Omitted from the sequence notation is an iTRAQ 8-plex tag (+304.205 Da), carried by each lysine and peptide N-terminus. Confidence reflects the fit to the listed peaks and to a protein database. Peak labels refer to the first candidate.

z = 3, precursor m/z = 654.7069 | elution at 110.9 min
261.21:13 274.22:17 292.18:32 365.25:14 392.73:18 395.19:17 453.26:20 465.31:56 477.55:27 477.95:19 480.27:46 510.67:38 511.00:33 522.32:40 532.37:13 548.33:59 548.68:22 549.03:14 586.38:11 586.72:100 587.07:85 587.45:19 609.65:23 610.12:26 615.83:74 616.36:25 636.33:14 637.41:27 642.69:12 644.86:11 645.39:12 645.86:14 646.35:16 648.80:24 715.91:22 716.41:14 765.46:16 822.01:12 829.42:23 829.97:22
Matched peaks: {"b5++": 392.73, "b10++": 822.01, "b10+++": 548.33, "b11+++": 586.72, "b12+++": 615.83, "b8+++ or y10+++": 477.95, "y11+++ or b9+++": 510.67, "y5 or b3": 532.37, "y10++ or b8++": 715.91, "y11++ or b9++": 765.46, "p-H2O+++": 648.80}
Leading candidate: GAVHDVKDVLDSV
Est. probability: 0.40
Observed mass: 1961.099 Da

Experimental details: The sample is from Homo sapiens. Sample conditions: material: brain frontal lobe extract; clinical group: non-dementia postmortem; extract: streptavidin affinity capture eluate with biotinylated somatostatin peptide baits; mixed baits: SST28, SST14, SST14Δ7–10 control. Digestion: trypsin. Peptides were fragmented with CID and the spectra were recorded on Orbitrap Fusion ETD. Expect fragment mass errors of up to 0.5 m/z.